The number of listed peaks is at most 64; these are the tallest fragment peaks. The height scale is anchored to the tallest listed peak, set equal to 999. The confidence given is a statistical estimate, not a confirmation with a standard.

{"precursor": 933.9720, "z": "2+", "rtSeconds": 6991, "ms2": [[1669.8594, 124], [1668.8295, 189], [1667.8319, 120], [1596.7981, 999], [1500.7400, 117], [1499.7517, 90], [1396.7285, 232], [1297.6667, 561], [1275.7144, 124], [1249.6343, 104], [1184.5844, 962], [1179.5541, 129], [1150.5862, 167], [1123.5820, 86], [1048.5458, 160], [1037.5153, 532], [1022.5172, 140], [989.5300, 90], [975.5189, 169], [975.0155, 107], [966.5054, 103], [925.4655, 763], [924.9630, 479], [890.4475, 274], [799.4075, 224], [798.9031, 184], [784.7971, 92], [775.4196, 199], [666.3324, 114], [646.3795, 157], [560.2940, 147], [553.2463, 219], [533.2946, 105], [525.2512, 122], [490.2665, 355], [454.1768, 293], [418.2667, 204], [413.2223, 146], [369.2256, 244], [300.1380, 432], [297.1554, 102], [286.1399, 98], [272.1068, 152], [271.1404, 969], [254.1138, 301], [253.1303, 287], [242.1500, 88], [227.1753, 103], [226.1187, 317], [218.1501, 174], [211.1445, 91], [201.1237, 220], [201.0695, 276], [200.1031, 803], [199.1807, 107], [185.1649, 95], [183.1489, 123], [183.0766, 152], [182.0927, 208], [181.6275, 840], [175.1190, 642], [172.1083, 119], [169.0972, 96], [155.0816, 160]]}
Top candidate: QAAPCVLFFDELDSIAK
How sure: confident
Alternatives: -
Mods: none
Theoretical neutral mass: 1865.9233 Da
Cleavages seen: 13 of 16
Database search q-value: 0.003
Observed mass: 1865.929 Da
Peaks accounted for: int AP = 169.0972, a2 = 172.1083, b2-H2O = 182.0927, b2-NH3 = 183.0766, b2 = 200.1031, int PC = 201.0695, y2-NH3 = 201.1237, y2 = 218.1501, b3-H2O = 253.1303, b3-NH3 = 254.1138, b3 = 271.1404, int APC = 272.1068, int PCV = 300.1380, int PCVL = 413.2223, y4 = 418.2667, b5-NH3 = 454.1768, y5 = 533.2946, b6-NH3 = 553.2463, int PCVLF = 560.2940, y6 = 646.3795, b7-NH3 = 666.3324, y7 = 775.4196, y14^2 = 798.9031, y14^2 13C = 799.4075, y8 = 890.4475, prec-H2O^2 = 924.9630, prec-H2O^2 13C = 925.4655, y9 = 1037.5153, y10 = 1184.5844, y11 = 1297.6667, y12 = 1396.7285, y13 = 1499.7517, y14 = 1596.7981, y15 = 1667.8319, y15 13C = 1668.8295

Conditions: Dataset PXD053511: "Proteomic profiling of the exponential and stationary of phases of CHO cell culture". The biological source of the sample is Cricetulus griseus. Proteolysis was carried out with trypsin. Acquisition: HCD on Orbitrap Eclipse.